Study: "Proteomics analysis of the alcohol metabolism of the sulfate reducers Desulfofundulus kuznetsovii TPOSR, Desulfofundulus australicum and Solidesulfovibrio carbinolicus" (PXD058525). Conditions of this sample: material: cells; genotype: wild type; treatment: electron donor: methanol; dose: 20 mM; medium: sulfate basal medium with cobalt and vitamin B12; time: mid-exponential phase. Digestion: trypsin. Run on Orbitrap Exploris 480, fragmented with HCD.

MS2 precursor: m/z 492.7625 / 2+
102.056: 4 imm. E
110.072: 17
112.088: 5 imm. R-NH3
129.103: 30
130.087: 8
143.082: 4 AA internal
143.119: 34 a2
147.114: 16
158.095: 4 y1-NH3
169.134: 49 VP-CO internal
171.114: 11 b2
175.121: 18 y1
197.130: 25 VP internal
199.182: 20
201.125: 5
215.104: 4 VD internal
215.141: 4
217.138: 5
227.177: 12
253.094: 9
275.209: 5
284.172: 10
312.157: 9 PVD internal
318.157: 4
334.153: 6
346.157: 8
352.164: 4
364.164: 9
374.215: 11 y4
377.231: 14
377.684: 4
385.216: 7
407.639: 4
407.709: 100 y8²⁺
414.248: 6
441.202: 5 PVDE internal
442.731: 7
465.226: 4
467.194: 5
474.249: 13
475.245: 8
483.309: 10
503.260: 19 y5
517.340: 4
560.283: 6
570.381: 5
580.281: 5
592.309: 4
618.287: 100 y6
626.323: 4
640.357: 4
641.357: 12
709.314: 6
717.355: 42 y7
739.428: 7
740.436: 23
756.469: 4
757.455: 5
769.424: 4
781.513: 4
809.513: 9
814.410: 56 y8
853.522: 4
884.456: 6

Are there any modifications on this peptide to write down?
No, none to report.

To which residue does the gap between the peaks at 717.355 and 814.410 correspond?
Difference 97.055, in line with proline (P) (residue mass 97.053).

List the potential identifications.
AVPVDEAAGR
How sure: almost certain
Other contenders: none